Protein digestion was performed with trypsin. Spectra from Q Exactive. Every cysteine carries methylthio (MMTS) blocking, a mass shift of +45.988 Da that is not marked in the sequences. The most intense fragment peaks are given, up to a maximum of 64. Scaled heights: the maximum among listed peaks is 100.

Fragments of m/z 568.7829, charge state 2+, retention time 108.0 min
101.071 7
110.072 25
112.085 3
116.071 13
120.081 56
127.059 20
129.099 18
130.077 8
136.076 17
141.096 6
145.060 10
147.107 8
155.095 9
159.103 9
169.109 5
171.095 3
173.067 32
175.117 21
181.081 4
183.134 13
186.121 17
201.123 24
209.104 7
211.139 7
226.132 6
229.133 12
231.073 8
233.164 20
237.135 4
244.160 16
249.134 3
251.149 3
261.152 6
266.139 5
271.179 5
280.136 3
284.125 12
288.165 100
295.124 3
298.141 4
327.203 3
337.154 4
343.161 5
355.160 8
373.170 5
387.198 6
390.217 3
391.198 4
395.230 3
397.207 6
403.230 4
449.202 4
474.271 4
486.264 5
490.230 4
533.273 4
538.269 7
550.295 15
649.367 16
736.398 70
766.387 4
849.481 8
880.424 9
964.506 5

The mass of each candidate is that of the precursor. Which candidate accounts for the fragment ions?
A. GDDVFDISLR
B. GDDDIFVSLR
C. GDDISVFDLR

C, GDDISVFDLR.

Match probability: 0.99
Fragment assignments: 736.398 -> y6, 120.081 -> imm(F), 175.117 -> y1, 649.367 -> y5, 550.295 -> y4, 145.060 -> a2, 849.481 -> y7, 271.179 -> y2-17, 964.506 -> y8, 403.230 -> y3, 533.273 -> y4-17, 449.202 -> SVFD internal, 112.085 -> imm(R-17)